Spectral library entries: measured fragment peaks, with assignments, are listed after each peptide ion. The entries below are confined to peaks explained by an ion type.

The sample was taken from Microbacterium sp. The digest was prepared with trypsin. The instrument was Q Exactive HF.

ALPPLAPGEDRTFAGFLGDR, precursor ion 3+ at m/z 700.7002
157.134 71 a2
158.092 7 y1-NH3
167.119 11 b2-H2O
169.098 6 int(AP)
175.119 100 y1
183.149 88 int(LP-CO)
185.128 31 b2
195.113 13 int(PP)
211.144 75 int(LP)
282.181 48 b3
308.197 28 int(LPP)
330.143 5 y3-NH3
347.167 4 y3
351.239 7 a4
379.234 46 b4
664.337 6 y6
735.379 7 y7
804.895 7 y15++
805.392 12 y15++ isotope
861.432 7 y16++
882.441 4 y8
909.963 20 y17++
958.485 5 y18++
983.487 4 y9
Estimated probability: 0.99